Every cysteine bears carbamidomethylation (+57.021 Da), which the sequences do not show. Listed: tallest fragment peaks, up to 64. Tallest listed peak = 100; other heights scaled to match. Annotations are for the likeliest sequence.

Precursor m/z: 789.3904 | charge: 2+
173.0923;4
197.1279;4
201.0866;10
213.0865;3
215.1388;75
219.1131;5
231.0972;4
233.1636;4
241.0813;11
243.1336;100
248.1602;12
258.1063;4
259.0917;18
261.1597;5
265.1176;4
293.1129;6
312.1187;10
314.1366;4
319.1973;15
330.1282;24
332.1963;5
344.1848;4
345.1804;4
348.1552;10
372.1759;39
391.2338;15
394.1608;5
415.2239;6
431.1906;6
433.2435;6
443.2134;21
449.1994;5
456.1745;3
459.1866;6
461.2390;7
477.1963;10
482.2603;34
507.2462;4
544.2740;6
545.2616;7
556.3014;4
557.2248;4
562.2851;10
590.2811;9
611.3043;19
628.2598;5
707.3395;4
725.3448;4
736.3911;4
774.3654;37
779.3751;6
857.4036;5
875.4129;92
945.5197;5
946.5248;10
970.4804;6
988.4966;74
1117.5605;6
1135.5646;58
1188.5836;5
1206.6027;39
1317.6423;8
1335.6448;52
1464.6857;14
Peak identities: [(248.1602, "y2 +TK"), (319.1973, "y3 +A"), (482.2603, "y4 +Y"), (611.3043, "y5 +E"), (774.3654, "y6 +Y"), (875.4129, "y7 +T"), (988.4966, "y8 +L"), (1135.5646, "y9 +F"), (1206.6027, "y10 +A"), (1335.6448, "y11 +E"), (1464.6857, "y12 +E"), (243.1336, "b2 +IE"), (372.1759, "b3 +E"), (443.2134, "b4 +A"), (590.2811, "b5 +F"), (857.4036, "y7-H2O"), (970.4804, "y8-H2O"), (1117.5605, "y9-H2O"), (1188.5836, "y10-H2O"), (1317.6423, "y11-H2O"), (215.1388, "a2"), (344.1848, "a3"), (562.2851, "a5"), (173.0923, "AT internal"), (201.0866, "EA internal"), (219.1131, "AF internal"), (231.0972, "EE-CO internal"), (233.1636, "FL-CO internal"), (241.0813, "EE-H2O internal"), (259.0917, "EE internal"), (261.1597, "FL internal"), (265.1176, "TY internal"), (293.1129, "YE internal"), (312.1187, "EEA-H2O internal"), (330.1282, "EEA internal"), (332.1963, "AFL internal"), (348.1552, "EAF internal"), (394.1608, "TYE internal"), (433.2435, "AFLT internal"), (456.1745, "YEY internal"), (461.2390, "EAFL internal"), (477.1963, "EEAF internal"), (507.2462, "LTYE internal"), (557.2248, "TYEY internal")]
Best hit: IEEAFLTYEYATK [very strong, 99%]
Mods: none | Elemental formula: C74H108N14O24 | Error: +0.1 ppm | Matched intensity: 89% | Cleavages seen: 11 of 12 | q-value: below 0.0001 | From protein: Probable inorganic carbon transporter subunit DabA (dabA, O67026) | Location: 323-335 | Organism: Aquifex aeolicus | Neutral mass: 1576.766 Da | Order not fixed by the main ion series: T12-K13

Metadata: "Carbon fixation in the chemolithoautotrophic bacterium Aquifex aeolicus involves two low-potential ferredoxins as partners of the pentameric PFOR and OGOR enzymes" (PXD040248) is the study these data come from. Organism(s): Aquifex aeolicus. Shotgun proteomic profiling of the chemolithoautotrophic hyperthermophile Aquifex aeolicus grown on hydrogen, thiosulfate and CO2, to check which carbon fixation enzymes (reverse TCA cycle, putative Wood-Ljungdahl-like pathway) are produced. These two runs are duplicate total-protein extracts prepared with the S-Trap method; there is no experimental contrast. The sample: strain: VF5; material: cells; medium: SME mineral medium with thiosulfate under H2/CO2; time: late exponential phase; extract: total protein extract (5% SDS), S-Trap digestion. Enzymatic digestion was performed using trypsin. These are HCD spectra acquired on Q Exactive.